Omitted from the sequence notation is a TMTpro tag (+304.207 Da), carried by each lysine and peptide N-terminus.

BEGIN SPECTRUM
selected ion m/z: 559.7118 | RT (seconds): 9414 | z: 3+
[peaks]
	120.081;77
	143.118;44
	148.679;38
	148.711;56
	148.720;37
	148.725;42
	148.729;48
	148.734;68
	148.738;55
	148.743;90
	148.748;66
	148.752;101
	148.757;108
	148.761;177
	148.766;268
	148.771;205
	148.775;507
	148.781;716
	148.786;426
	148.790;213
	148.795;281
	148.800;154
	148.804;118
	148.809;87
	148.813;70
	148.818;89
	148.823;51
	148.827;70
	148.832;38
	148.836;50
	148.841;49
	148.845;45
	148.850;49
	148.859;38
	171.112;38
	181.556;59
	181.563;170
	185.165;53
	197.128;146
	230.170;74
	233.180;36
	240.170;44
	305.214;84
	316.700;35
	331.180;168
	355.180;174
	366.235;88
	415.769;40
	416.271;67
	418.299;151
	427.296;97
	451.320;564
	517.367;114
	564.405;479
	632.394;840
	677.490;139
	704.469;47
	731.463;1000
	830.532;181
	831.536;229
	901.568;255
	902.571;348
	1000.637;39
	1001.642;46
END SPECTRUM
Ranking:
1. LVDVVAVILK 0.99
Molecular formula: C67[13C]14H143N13[15N]4O19 | Monoisotopic mass: 1676.1097 Da | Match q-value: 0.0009 | Measured neutral mass: 1676.114 Da
Assignments:
- b4+, 731.46
- b3+, 632.39
- y1+, 451.32
- y2+, 564.41
- b6+, 901.57
- b5+, 830.53
- b1+, 418.30
- y3+, 677.49
- b2+, 517.37
- tag ion, 305.21
- b7+ M+1, 1001.64
- b7+, 1000.64

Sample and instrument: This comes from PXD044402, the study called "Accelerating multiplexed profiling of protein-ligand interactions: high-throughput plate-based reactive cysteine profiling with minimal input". Sample from Homo sapiens. The study develops a plate-based, low-input, 18-plex TMT reactive cysteine profiling platform and uses it to screen electrophile libraries and covalent drugs for cysteine engagement in native human cell proteomes. Compound-treated lysates are labelled with a desthiobiotin iodoacetamide probe, multiplexed with TMT, enriched on streptavidin and analysed by LC-MS/MS. HEK293T lysate (10–20 µg) treated with compounds (50 µM, 1 h), DBIA probe labelling, SP3 one-pot digestion (Lys-C/trypsin), TMT 18-plex labelling, streptavidin enrichment of probe-labelled cysteine peptides, fractionation, Orbitrap Eclipse LC-MS/MS. Sample conditions: strain: HEK293T; material: cell lysate; extract: DBIA-labelled cysteine peptides, streptavidin enrichment. Digested with trypsin. Instrument = Orbitrap Eclipse; fragmentation = HCD.